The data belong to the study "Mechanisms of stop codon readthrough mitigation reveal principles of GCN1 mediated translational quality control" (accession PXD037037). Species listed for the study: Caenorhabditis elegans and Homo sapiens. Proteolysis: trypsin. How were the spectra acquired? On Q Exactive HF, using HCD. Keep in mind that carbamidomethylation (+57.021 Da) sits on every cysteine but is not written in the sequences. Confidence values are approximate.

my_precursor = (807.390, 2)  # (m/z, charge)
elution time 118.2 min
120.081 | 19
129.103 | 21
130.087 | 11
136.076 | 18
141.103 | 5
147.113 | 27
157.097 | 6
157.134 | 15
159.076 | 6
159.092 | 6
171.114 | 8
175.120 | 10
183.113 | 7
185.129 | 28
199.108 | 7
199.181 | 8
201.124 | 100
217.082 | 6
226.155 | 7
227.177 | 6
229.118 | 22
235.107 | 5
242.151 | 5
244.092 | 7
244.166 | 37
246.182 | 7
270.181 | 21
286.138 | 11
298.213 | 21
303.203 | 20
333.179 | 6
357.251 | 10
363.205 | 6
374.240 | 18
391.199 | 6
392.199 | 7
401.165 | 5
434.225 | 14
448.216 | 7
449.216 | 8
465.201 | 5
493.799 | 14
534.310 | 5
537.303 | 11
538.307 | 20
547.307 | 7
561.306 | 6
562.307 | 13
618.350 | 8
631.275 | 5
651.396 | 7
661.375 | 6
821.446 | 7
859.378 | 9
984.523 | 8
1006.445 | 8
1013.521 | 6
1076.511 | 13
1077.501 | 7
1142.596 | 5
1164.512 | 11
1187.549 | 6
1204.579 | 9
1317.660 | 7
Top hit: DIGDASAYTQ[Deamidated]YALPK
Confidence: good
Competing matches: none in contention
PTMs: deamidation on Q10
Formula: C72H108N16O26
Monoisotopic mass: 1612.7621 Da
Intensity explained: 39%
Backbone bonds with an ion: 8 of 14
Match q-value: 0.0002
Protein match: Small ribosomal subunit protein eS26 (rps-26, O45499)
Species: Caenorhabditis elegans
Annotated peaks:
120.081 | 19 <?>
129.103 | 21 <y1-H2O+>
130.087 | 11 <y1-NH3+>
136.076 | 18 <imm Y>
141.103 | 5 <?>
147.113 | 27 <y1+>
157.097 | 6 <?>
157.134 | 15 <?>
159.076 | 6 <?>
159.092 | 6 <?>
171.114 | 8 <?>
175.120 | 10 <?>
183.113 | 7 <?>
185.129 | 28 <?>
199.108 | 7 <?>
199.181 | 8 <?>
201.124 | 100 <a2+>
217.082 | 6 <?>
226.155 | 7 <y2-H2O+>
227.177 | 6 <?>
229.118 | 22 <b2+>
235.107 | 5 <?>
242.151 | 5 <?>
244.092 | 7 <int(GDA)>
244.166 | 37 <y2+>
246.182 | 7 <?>
270.181 | 21 <?>
286.138 | 11 <b3+>
298.213 | 21 <?>
303.203 | 20 <?>
333.179 | 6 <?>
357.251 | 10 <y3+>
363.205 | 6 <?>
374.240 | 18 <?>
391.199 | 6 <?>
392.199 | 7 <?>
401.165 | 5 <b4+>
434.225 | 14 <?>
448.216 | 7 <?>
449.216 | 8 <?>
465.201 | 5 <int(AYTQ[Deamidated])>
493.799 | 14 <?>
534.310 | 5 <?>
537.303 | 11 <?>
538.307 | 20 <?>
547.307 | 7 <?>
561.306 | 6 <?>
562.307 | 13 <?>
618.350 | 8 <?>
631.275 | 5 <?>
651.396 | 7 <?>
661.375 | 6 <?>
821.446 | 7 <y7+>
859.378 | 9 <?>
984.523 | 8 <y8+>
1006.445 | 8 <?>
1013.521 | 6 <?>
1076.511 | 13 <?>
1077.501 | 7 <?>
1142.596 | 5 <?>
1164.512 | 11 <?>
1187.549 | 6 <?>
1204.579 | 9 <?>
1317.660 | 7 <?>